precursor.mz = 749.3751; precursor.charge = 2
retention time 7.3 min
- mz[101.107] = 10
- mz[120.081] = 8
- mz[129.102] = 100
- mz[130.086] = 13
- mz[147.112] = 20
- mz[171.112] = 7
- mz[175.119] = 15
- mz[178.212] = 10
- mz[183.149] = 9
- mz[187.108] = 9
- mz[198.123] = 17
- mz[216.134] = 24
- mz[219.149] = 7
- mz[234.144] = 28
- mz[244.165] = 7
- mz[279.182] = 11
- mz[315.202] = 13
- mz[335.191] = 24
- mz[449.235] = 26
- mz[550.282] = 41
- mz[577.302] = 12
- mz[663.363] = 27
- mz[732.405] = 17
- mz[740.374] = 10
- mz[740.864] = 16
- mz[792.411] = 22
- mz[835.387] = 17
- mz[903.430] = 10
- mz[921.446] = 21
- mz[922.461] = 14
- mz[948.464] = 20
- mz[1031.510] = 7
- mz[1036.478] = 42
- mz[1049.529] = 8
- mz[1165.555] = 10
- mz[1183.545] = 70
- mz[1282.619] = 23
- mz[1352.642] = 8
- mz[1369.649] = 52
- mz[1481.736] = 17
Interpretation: KSVFDEELTNTSK - 99%
Modifications: none | Formula: C64H104N16O25 | Calculated monoisotopic mass: 1496.7359 Da | Precursor mass error: -0.1 ppm | Matched intensity: 86% | Backbone bonds with an ion: 12 of 12 | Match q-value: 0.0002 | Precursor neutral mass: 1496.736 Da
Assigned peaks:
- mz[101.107] = 10 "a1"
- mz[120.081] = 8 "Imm-F"
- mz[129.102] = 100 "y1-H2O"
- mz[130.086] = 13 "y1-NH3"
- mz[147.112] = 20 "y1"
- mz[171.112] = 7 "none"
- mz[175.119] = 15 "none"
- mz[178.212] = 10 "none"
- mz[183.149] = 9 "none"
- mz[187.108] = 9 "int(SV)"
- mz[198.123] = 17 "b2-H2O"
- mz[216.134] = 24 "b2"
- mz[219.149] = 7 "none"
- mz[234.144] = 28 "y2"
- mz[244.165] = 7 "none"
- mz[279.182] = 11 "none"
- mz[315.202] = 13 "b3"
- mz[335.191] = 24 "y3"
- mz[449.235] = 26 "y4"
- mz[550.282] = 41 "y5"
- mz[577.302] = 12 "b5"
- mz[663.363] = 27 "y6"
- mz[732.405] = 17 "none"
- mz[740.374] = 10 "prec-H2O^2"
- mz[740.864] = 16 "prec-NH3^2"
- mz[792.411] = 22 "y7"
- mz[835.387] = 17 "b7"
- mz[903.430] = 10 "y8-H2O"
- mz[921.446] = 21 "y8"
- mz[922.461] = 14 "none"
- mz[948.464] = 20 "b8"
- mz[1031.510] = 7 "b9-H2O"
- mz[1036.478] = 42 "y9"
- mz[1049.529] = 8 "b9"
- mz[1165.555] = 10 "y10-H2O"
- mz[1183.545] = 70 "y10"
- mz[1282.619] = 23 "y11"
- mz[1352.642] = 8 "y12-NH3"
- mz[1369.649] = 52 "y12"
- mz[1481.736] = 17 "none"

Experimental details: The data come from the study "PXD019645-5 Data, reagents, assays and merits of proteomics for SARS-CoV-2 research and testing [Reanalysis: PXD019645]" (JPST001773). Digestion enzyme: trypsin. Data were collected on Orbitrap Fusion Lumos.